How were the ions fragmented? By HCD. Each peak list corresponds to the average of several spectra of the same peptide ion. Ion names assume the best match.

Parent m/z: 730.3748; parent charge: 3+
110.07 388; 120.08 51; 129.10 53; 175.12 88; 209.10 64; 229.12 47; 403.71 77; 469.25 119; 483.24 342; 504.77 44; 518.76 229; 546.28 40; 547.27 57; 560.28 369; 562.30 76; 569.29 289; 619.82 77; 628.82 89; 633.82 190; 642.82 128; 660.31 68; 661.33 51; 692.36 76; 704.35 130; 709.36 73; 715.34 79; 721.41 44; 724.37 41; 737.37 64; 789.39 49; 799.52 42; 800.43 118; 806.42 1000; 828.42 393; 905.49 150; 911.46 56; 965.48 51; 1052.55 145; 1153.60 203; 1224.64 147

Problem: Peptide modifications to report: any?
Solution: No, none to report.

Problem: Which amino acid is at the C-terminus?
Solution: Residue: arginine (R).

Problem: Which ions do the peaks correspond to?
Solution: 175.12 = y1 +R | 562.30 = y5 | 709.36 = y6 +F | 806.42 = y7 +P | 403.71 = y7^2+ | 905.49 = y8 +V | 1052.55 = y9 +F | 1153.60 = y10 +T | 1224.64 = y11 +A | 715.34 = b6 | 828.42 = b7 +L | 965.48 = b8 +H | 483.24 = b8^2+ | 518.76 = b9^2+ +A | 569.29 = b10^2+ +T | 642.82 = b11^2+ +F | 692.36 = b12^2+ +V | 789.39 = y7-NH3 | 560.28 = b10-H2O^2+ | 633.82 = b11-H2O^2+ | 800.43 = a7 | 724.37 = precursor-H2O^3+ | 209.10 = HA internal | 110.07 = Imm-H | 120.08 = Imm-F

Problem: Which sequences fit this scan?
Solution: ERDVQSLHATFVPFTAQSR 99%